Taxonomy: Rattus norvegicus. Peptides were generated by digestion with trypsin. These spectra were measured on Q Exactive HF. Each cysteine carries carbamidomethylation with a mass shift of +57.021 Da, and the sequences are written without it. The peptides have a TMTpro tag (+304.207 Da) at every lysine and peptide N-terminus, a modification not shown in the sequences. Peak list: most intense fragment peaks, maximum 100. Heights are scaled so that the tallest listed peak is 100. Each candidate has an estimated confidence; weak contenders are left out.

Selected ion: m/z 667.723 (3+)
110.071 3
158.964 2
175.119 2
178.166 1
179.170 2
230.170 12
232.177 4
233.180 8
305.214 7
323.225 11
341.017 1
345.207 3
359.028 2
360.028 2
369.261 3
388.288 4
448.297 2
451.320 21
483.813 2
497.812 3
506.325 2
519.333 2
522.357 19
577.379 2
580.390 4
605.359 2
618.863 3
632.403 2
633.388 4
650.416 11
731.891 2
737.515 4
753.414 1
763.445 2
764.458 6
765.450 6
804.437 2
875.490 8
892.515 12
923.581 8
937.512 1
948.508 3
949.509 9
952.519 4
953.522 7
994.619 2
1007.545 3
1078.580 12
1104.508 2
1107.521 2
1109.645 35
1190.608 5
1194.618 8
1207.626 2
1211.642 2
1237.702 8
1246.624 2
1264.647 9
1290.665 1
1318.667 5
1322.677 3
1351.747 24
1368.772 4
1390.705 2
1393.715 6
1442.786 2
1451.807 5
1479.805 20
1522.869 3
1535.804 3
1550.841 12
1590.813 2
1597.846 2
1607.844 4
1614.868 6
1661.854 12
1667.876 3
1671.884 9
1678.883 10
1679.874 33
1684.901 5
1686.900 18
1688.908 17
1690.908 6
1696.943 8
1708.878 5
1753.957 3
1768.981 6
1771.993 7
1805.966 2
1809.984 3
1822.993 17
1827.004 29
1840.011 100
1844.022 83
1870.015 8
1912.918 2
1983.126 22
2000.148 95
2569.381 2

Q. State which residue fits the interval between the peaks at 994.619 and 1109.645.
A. gap=115.026; residue=asparagine (N) with deamidation; residue mass=115.027

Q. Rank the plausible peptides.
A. KGEAN[+0.9840]QNQAK
Estimated confidence: near certain, 99%

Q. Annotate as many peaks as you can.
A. [(305.214, "whole tag"), (369.261, "b1^2+"), (451.320, "y1"), (497.812, "b4^2+"), (522.357, "y2"), (632.403, "y3-H2O"), (633.388, "y3-NH3"), (650.416, "y3"), (731.891, "b8-NH3^2+"), (737.515, "b1"), (764.458, "y4"), (875.490, "y5-NH3"), (892.515, "y5"), (923.581, "b3"), (994.619, "b4"), (1007.545, "y6"), (1078.580, "y7"), (1109.645, "b5"), (1190.608, "y8-NH3"), (1207.626, "y8"), (1237.702, "b6"), (1246.624, "y9-H2O"), (1264.647, "y9"), (1351.747, "b7"), (1451.807, "a8"), (1479.805, "b8"), (1550.841, "b9")]

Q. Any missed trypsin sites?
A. Missed cleavage count: 1; located after K1.

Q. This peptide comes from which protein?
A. Ribosome-binding protein 1 (Rrbp1, F1M853), residues 371 to 380.

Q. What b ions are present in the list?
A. b1, b3, b4, b5, b6, b7, b8 and b9.

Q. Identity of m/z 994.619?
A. You are looking at b4 at m/z 994.619, which corresponds to the first 4 residues (KGEA), charge 1+.